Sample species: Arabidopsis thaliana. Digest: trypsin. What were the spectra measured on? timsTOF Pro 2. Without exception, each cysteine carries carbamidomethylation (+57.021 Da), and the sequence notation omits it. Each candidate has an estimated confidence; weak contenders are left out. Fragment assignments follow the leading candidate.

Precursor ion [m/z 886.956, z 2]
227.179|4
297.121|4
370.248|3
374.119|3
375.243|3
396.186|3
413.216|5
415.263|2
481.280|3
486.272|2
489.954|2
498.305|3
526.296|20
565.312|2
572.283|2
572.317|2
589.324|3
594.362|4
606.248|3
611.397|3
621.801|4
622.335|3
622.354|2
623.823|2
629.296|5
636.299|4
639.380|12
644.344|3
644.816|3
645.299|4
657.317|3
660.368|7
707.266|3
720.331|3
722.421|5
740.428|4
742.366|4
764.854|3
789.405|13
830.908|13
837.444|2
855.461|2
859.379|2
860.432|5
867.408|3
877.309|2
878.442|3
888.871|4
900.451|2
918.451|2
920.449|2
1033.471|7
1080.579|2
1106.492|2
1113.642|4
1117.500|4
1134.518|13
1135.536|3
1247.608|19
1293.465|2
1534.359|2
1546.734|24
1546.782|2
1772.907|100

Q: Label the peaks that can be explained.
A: {"y5": 589.324, "y6": 660.368, "y7": 789.405, "y8": 918.451, "y9": 1033.471, "y10": 1134.518, "y11": 1247.608, "y15": 1546.734, "b2": 227.179, "b6": 526.296, "b7": 639.380, "b8": 740.428, "b9": 855.461, "y8-18": 900.451, "y10-17": 1117.500, "y15-18^2": 764.854, "b7-17": 622.354, "b8-18": 722.421, "b9-18": 837.444, "a6": 498.305, "prec-17^2": 878.442, "prec": 1772.907, "DEE internal": 374.119}

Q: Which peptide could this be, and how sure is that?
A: ILGGGQITDEEAQSLNK
Confidence: high